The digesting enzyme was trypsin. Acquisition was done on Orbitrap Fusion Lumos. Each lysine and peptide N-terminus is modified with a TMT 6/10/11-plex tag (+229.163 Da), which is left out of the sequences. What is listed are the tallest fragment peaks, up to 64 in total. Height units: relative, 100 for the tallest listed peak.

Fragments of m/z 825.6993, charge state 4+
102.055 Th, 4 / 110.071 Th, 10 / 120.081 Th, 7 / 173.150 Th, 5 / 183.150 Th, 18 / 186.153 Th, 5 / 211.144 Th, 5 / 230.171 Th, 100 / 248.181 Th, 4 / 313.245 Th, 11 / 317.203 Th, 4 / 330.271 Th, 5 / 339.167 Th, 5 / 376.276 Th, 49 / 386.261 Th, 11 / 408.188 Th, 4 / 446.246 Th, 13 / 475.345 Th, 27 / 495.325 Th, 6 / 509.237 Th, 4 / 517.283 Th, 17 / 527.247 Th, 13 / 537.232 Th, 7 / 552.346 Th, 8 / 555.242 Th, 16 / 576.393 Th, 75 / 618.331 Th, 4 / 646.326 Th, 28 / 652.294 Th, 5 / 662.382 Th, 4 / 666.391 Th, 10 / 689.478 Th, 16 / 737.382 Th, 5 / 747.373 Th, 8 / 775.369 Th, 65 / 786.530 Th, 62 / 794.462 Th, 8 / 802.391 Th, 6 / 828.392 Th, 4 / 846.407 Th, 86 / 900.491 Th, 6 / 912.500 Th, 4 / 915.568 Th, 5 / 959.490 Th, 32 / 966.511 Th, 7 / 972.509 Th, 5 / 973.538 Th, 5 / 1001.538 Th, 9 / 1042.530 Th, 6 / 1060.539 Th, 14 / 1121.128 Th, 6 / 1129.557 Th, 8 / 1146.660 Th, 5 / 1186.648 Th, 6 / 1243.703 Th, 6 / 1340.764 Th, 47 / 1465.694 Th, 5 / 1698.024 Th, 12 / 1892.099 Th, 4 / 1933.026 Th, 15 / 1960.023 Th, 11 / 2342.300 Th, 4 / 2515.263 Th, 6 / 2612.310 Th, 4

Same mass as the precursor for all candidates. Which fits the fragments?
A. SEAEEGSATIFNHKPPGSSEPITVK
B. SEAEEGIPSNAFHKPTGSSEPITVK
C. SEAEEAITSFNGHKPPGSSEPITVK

C. Matched b and y ions by option: 18 for A, 14 for B and 21 for C.

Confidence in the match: 99%
Explained peaks:
y(1) 376.276
y(2) 475.345
y(3) 576.393
y(4) 689.478
y(5) 786.530
y(6) 915.568
y(9) 1146.660
y(10) 1243.703
y(11) 1340.764
y(12) 1698.024
y(14) 1892.099
b(1) 317.203
b(2) 446.246
b(3) 517.283
b(4) 646.326
b(5) 775.369
b(6) 846.407
b(7) 959.490
b(8) 1060.539
b(12) 1465.694
b(14) 1960.023
b(6)-18 828.392
b(8)-18 1042.530
b(9)-18 1129.557
a(4) 618.331
a(5) 747.373
internal PI-28 183.150
internal PI 211.144
internal PPGS 339.167
internal HK 495.325
internal GHK 552.346
internal PPGSSE 555.242
internal NGHK 666.391
imm(E) 102.055
imm(H) 110.071
imm(F) 120.081
tag ion 230.171